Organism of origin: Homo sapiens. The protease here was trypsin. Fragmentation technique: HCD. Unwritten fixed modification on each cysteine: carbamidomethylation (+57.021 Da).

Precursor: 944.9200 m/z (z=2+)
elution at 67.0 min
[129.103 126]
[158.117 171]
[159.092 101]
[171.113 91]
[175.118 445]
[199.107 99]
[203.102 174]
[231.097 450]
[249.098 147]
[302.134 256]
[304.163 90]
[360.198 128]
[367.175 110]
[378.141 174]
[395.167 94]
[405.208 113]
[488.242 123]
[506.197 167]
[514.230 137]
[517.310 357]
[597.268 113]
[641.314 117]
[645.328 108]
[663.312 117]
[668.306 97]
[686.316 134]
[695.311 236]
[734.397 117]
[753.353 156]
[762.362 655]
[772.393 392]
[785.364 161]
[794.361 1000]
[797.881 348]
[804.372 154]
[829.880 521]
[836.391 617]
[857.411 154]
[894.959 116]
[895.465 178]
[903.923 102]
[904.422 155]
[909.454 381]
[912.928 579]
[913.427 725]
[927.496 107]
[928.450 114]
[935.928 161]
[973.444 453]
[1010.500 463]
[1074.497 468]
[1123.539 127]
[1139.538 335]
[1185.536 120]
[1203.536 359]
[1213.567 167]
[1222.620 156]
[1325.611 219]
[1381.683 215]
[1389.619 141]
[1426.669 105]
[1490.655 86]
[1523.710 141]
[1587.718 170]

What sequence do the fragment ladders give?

The neutral mass is 1887.825 Da for the 2+ precursor at m/z 944.9200.

y ions read from the C-terminal end; the starting point is water plus a proton (19.018):
y1 175.118: +156.100 = R
y2 304.163: +129.045 = E
y3 405.208: +101.045 = T
y? 836.391: +431.183 = a stretch that the mass alone does not identify
y? 973.444: +137.053 = H
y? 1074.497: +101.053 = T
y? 1203.536: +129.039 = E
y? 1389.619: +186.083 = W
y? 1490.655: +101.036 = T
y? 1587.718: +97.063 = P
Subtracting the last y ion from MH+: 301.11 = a gap consistent with D + W

b ions: N-terminus first, starting mass one proton (1.007):
b2 231.097: +230.090 = a gap consistent with E + T, or M + V
b3 302.134: +71.037 = A
b? 686.316: +384.182 = a stretch that the mass alone does not identify

These steps get as far as [gap 230.090]APTWETH[gap 431.183]TER, leaving the gaps open.

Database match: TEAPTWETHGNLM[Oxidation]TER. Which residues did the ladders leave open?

TE weighs 230.090, for the gap of 230.090.
GNLM[Oxidation] weighs 431.184, for the gap of 431.183.
The whole peptide comes to 1887.842 Da, against 1887.825 measured.

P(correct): 99%
Matched peaks:
m/z 175.118: y1
m/z 304.163: y2
m/z 405.208: y3
m/z 836.391: y7
m/z 973.444: y8
m/z 1074.497: y9
m/z 1203.536: y10
m/z 1389.619: y11
m/z 695.311: y11(2+)
m/z 1490.655: y12
m/z 1587.718: y13
m/z 794.361: y13(2+)
m/z 829.880: y14(2+)
m/z 231.097: b2
m/z 302.134: b3
m/z 686.316: b6
m/z 488.242: y4-64
m/z 772.393: y7-64
m/z 909.454: y8-64
m/z 1010.500: y9-64
m/z 1139.538: y10-64
m/z 1185.536: y10-18
m/z 1325.611: y11-64
m/z 663.312: y11-64(2+)
m/z 1426.669: y12-64
m/z 1523.710: y13-64
m/z 762.362: y13-64(2+)
m/z 785.364: y13-18(2+)
m/z 797.881: y14-64(2+)
m/z 668.306: b6-18
m/z 203.102: a2
m/z 912.928: parent-64(2+)
m/z 935.928: parent-18(2+)
m/z 171.113: PT-28 internal
m/z 199.107: PT internal
m/z 514.230: PTWE internal
m/z 159.092: imm. W
m/z 913.427: parent-64(2+) isotope